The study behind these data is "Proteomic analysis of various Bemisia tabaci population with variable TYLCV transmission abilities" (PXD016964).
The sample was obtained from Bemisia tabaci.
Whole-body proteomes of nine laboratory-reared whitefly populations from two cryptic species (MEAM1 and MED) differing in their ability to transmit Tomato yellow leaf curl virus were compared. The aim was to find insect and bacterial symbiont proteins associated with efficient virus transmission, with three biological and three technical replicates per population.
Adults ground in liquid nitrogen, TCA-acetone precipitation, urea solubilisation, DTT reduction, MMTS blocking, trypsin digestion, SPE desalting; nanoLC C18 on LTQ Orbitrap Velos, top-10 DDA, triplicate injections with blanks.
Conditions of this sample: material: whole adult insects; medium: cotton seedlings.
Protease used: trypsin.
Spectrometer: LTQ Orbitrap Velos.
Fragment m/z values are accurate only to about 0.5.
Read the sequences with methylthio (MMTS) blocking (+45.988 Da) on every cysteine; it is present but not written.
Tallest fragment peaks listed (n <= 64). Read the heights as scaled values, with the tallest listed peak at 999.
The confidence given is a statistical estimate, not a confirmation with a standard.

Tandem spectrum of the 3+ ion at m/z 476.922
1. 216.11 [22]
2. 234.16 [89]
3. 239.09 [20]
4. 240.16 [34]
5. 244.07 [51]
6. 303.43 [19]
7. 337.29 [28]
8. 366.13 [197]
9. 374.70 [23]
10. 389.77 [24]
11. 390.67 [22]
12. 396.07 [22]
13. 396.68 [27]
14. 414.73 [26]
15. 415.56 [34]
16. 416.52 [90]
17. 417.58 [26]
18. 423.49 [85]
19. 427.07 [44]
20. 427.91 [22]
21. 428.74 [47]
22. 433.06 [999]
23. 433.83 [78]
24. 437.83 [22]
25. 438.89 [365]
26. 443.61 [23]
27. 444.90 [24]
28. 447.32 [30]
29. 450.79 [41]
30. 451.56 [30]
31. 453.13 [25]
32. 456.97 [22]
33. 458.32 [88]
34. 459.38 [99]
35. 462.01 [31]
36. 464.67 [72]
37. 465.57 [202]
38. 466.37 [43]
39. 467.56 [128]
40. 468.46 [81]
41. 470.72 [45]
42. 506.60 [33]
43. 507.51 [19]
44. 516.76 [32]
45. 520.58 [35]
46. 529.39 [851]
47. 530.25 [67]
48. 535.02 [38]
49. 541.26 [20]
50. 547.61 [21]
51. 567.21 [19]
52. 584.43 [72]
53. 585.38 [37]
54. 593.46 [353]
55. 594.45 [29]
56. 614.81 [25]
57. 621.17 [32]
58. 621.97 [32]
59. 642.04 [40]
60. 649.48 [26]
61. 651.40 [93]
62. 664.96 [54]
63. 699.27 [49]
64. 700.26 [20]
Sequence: DQKPDDSNLIKR (90%)
Modified residues: none; Formula: C59H101N19O22; Monoisotopic mass: 1427.7369 Da; Cleavages seen: 5 of 11; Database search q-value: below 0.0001; Protein: Protein MIX23 (BEMITA_LOCUS521, A0A9P0EY81); Location: 83-94; Protein's organism: Bemisia tabaci; Measured neutral mass: 1427.744 Da; Order taken from the database: K3-D5, S7-N8, L9-R12
Fragment annotation:
1. 216.11 [22] a2
2. 234.16 [89] ?
3. 239.09 [20] ?
4. 240.16 [34] ?
5. 244.07 [51] b2
6. 303.43 [19] ?
7. 337.29 [28] ?
8. 366.13 [197] y6^2+
9. 374.70 [23] ?
10. 389.77 [24] ?
11. 390.67 [22] ?
12. 396.07 [22] ?
13. 396.68 [27] ?
14. 414.73 [26] ?
15. 415.56 [34] ?
16. 416.52 [90] ?
17. 417.58 [26] ?
18. 423.49 [85] y7^2+
19. 427.07 [44] ?
20. 427.91 [22] ?
21. 428.74 [47] ?
22. 433.06 [999] ?
23. 433.83 [78] ?
24. 437.83 [22] ?
25. 438.89 [365] y11^3+
26. 443.61 [23] ?
27. 444.90 [24] ?
28. 447.32 [30] ?
29. 450.79 [41] ?
30. 451.56 [30] ?
31. 453.13 [25] ?
32. 456.97 [22] ?
33. 458.32 [88] ?
34. 459.38 [99] ?
35. 462.01 [31] ?
36. 464.67 [72] ?
37. 465.57 [202] ?
38. 466.37 [43] ?
39. 467.56 [128] ?
40. 468.46 [81] ?
41. 470.72 [45] ?
42. 506.60 [33] ?
43. 507.51 [19] ?
44. 516.76 [32] ?
45. 520.58 [35] ?
46. 529.39 [851] y4
47. 530.25 [67] y4 iso1
48. 535.02 [38] ?
49. 541.26 [20] ?
50. 547.61 [21] ?
51. 567.21 [19] ?
52. 584.43 [72] ?
53. 585.38 [37] ?
54. 593.46 [353] y10^2+
55. 594.45 [29] ?
56. 614.81 [25] ?
57. 621.17 [32] ?
58. 621.97 [32] ?
59. 642.04 [40] ?
60. 649.48 [26] ?
61. 651.40 [93] ?
62. 664.96 [54] ?
63. 699.27 [49] b6
64. 700.26 [20] b6 iso1